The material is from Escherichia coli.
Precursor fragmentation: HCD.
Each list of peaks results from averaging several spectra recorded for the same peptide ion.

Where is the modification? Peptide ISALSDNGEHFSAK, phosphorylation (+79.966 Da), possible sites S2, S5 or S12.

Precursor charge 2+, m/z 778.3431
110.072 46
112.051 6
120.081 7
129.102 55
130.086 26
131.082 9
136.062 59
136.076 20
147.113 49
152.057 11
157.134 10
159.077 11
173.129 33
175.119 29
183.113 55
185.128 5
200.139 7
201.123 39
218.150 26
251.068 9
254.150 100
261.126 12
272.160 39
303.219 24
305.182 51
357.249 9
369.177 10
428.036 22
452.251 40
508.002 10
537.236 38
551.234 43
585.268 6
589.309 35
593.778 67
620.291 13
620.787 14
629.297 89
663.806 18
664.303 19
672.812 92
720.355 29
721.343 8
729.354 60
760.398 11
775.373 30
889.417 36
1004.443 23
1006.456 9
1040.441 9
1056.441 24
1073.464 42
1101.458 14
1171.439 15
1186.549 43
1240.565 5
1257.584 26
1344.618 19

site: S5 | peptide: ISALS(+79.97)DNGEHFSAK. It is S5, and not S2, that fits b3 at 272.160 and y10 at 1171.439. Placement on S5 fits y3 at 305.182, y4 at 452.251 and y8 at 889.417; placement on S12 does not.

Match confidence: high
Ions assigned: 147.113 y1, 218.150 y2, 305.182 y3, 452.251 y4, 589.309 y5, 775.373 y7, 889.417 y8, 1004.443 y9, 1171.439 y10, 201.123 b2, 272.160 b3, 129.102 y1-H2O, 130.086 y1-NH3, 200.139 y2-H2O, 1073.464 y10-H3PO4, 537.236 y10-H3PO4^2, 1186.549 y11-H3PO4, 593.778 y11-H3PO4^2, 1257.584 y12-H3PO4, 629.297 y12-H3PO4^2, 1344.618 y13-H3PO4, 672.812 y13-H3PO4^2, 183.113 b2-H2O, 254.150 b3-H2O, 1006.456 b10-H3PO4, 1240.565 b12-H3PO4, 620.787 b12-H3PO4^2, 173.129 a2, 729.354 precursor-H3PO4^2, 131.082 int SA-CO, 157.134 int AL-CO, 159.077 int SA, 185.128 int AL, 110.072 immonium H, 120.081 immonium F